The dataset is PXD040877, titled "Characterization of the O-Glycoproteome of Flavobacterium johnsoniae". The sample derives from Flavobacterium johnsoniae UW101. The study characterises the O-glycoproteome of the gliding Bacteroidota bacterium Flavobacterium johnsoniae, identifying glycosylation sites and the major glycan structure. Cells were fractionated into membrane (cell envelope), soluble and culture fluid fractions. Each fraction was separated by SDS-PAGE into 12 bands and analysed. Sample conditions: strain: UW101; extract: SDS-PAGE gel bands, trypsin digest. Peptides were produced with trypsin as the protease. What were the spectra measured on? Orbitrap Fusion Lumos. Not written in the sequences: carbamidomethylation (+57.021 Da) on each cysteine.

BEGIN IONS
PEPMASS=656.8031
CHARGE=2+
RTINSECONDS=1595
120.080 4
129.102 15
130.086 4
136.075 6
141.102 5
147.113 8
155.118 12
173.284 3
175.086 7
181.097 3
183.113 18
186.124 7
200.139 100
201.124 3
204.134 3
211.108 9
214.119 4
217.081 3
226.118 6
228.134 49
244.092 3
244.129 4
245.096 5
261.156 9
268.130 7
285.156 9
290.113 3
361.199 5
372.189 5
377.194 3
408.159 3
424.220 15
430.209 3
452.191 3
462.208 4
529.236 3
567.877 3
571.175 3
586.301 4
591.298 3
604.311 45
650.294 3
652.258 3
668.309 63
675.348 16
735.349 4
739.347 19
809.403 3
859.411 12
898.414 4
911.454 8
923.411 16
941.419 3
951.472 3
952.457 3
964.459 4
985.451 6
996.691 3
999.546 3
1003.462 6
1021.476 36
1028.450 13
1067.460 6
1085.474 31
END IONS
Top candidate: NLGSW[+15.9949]APM[+15.9949]YGGK
Match confidence: likely, 80%
Alternatives: NLGSW[+15.9949]AP[+15.9949]MYGGK (long shot, 5%)
Source protein: Hypothetical lipoprotein (Fjoh_1407, A5FK33)
Precursor neutral mass: 1311.592 Da
Fragment ions under the best match: y1-H2O+ 129.102, y1-NH3+ 130.086, imm Y 136.075, y1+ 147.113, y2-H2O+ 186.124, a2+ 200.139, y2+ 204.134, b2-NH3+ 211.108, b2+ 228.134, y3-NH3+ 244.129, internal PM[+15.9949] 245.096, y3+ 261.156, b3-NH3+ 268.130, b3+ 285.156, internal SW[+15.9949] 290.113, b4+ 372.189, internal PM[+15.9949]Y 408.159, y4+ 424.220, y6-CH4SO+ 604.311, y6+ 668.309, y7-CH4SO+ 675.348, y7+ 739.347, y8+ 941.419, y9-CH4SO+ 964.459, y10-CH4SO+ 1021.476, y9+ 1028.450, y10-H2O+ 1067.460, y10+ 1085.474